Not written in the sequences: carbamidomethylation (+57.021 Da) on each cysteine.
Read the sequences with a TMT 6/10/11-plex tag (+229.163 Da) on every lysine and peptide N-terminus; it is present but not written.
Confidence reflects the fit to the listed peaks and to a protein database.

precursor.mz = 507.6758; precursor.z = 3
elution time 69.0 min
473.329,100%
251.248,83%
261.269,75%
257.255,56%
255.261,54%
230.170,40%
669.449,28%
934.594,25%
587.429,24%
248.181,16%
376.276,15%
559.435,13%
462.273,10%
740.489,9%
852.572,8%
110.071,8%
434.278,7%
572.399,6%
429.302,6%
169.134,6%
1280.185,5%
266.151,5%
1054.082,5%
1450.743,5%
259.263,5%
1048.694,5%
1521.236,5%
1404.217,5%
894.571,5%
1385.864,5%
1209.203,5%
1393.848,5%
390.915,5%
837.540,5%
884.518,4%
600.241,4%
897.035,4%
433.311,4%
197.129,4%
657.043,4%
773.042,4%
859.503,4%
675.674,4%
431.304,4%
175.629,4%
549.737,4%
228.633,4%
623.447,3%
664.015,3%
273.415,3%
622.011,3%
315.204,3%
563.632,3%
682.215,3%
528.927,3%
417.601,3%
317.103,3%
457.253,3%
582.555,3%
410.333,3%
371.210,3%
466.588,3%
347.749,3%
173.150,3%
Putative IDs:
1. KPPAPVPK	99%
PTMs: only the fixed ones; Calculated monoisotopic mass: 1520.0059 Da; Matched intensity: 38%; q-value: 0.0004; Protein: Nucleolysin TIA-1/TIAR (MGAL_10B070940, A0A8B6E3L4); Protein positions: 188-195; Measured neutral mass: 1520.006 Da; Order not fixed by the main ion series: none
Labelled peaks: 230.170 tag ion, 266.151 int(PPA), 376.276 y(1), 462.273 int(PPAPV), 473.329 y(2), 559.435 a(1), 572.399 y(3), 587.429 b(1), 669.449 y(4), 740.489 y(5), 837.540 y(6), 852.572 b(4), 934.594 y(7), 1048.694 b(6)

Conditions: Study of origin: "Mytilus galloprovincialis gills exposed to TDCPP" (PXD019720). The sample is from Mytilus galloprovincialis. The sample: run type: fraction series; material: gills; mixed conditions: control, solvent control (acetone) and TDCPP 10 µg/L at 7 and 28 days; extract: high pH reversed-phase peptide fraction; fraction: fraction 8. enzyme=trypsin. The instrument was LTQ Orbitrap Elite.